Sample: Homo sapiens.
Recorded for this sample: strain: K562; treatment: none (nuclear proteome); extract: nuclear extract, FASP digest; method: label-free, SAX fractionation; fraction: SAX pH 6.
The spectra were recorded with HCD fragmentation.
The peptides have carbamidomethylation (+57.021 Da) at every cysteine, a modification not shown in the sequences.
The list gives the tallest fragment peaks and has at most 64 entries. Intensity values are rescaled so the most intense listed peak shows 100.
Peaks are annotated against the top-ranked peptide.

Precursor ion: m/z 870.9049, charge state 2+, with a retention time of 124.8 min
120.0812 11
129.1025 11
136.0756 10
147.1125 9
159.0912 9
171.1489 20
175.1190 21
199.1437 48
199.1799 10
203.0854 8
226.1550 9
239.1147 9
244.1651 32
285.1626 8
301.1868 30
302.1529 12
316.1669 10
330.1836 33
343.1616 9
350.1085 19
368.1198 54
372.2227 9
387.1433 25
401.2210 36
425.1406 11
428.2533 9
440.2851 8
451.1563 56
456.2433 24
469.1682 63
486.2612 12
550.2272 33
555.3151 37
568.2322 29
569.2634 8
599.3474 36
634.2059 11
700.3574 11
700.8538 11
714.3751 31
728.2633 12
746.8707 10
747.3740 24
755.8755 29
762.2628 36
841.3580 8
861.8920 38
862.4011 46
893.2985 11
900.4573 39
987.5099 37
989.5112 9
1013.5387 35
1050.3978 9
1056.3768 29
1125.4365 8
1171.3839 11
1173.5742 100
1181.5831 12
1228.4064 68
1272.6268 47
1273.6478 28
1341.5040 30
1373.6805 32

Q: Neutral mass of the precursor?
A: From (m/z − 1.00728) × 2 we get 1739.795 Da.

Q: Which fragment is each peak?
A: y1 147.11, y2 244.17, y3 301.19, y4 372.22, y5 486.26, y6 599.35, y7 714.38, y8 900.46, y9 1013.54, y10 1173.57, y11 1272.63, y12 1373.68, y13^2 755.88, b3 368.12, b4 469.17, b5 568.23, b6 728.26, b7 841.36, y1-H2O 129.10, y2-H2O 226.16, y13-H2O^2 746.87, y13-NH3^2 747.37, b3-H2O 350.11, b4-H2O 451.16, b5-H2O 550.23, parent-H2O^2 861.89, parent-NH3^2 862.40, internal-HT 239.11, internal-DIN 343.16, imm W 159.09

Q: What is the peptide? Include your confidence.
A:
#1 DDHTVCLWDINAGPK (prob. 0.99)
Likely also present: VVMALGDYMGASCHAC, charge 2, m/z 871.36; its peaks: b2 199.14, b3 330.18, y3 387.14, b4 401.22, y5 634.21, y7 762.26, y8 893.30, y12 1341.50